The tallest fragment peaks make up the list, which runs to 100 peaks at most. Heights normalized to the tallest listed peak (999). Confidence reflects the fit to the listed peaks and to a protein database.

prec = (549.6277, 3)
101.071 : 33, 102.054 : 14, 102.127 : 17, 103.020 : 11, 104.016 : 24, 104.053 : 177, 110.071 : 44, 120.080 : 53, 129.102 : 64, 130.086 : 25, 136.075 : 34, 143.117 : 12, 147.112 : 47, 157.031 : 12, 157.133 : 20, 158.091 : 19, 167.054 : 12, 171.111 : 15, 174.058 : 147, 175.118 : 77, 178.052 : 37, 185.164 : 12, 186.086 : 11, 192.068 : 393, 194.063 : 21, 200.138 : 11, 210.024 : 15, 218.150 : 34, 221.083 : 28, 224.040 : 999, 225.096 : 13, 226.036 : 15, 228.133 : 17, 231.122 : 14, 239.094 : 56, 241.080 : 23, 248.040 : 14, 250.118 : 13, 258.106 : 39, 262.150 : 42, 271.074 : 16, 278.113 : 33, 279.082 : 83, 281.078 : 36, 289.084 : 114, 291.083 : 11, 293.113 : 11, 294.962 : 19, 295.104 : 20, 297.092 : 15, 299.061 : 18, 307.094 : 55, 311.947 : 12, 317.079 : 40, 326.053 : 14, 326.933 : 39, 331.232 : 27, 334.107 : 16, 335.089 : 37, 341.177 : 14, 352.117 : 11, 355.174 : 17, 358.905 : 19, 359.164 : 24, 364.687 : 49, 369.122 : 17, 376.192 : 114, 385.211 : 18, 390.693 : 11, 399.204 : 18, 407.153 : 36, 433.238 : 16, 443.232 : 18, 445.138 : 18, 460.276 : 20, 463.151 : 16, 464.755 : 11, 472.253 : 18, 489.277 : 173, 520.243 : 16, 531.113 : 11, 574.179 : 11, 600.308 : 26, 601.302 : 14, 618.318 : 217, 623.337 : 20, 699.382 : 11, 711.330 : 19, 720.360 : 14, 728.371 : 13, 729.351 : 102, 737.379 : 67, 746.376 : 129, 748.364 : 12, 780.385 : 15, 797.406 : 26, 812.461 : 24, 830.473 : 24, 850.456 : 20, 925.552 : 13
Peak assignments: 147.112 -> y1 +K, 218.150 -> y2 +A, 331.232 -> y3 +I, 460.276 -> y4 +E, 623.337 -> y5 +Y, 737.379 -> y6 +N, 850.456 -> y7 +L, 797.406 -> b7, 399.204 -> b7^2, 129.102 -> y1-H2O, 130.086 -> y1-NH3, 200.138 -> y2-H2O, 720.360 -> y6-NH3, 618.318 -> y11-H2O^2, 355.174 -> b6-NH3^2, 390.693 -> b7-NH3^2, 101.071 -> imm. Q, 102.054 -> imm. E, 110.071 -> imm. H, 120.080 -> imm. F, 136.075 -> imm. Y
Top candidate: KHQFANALNYEIAK, 99%
Mods: none
Chemical formula: C75H115N21O21
Calculated mass: 1645.8576 Da
Mass error: +2.2 ppm
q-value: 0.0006
Neutral mass: 1645.861 Da
Order taken from the database: K1-A7

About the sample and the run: Protein digestion was performed with trypsin. Instrument used: Q Exactive HF.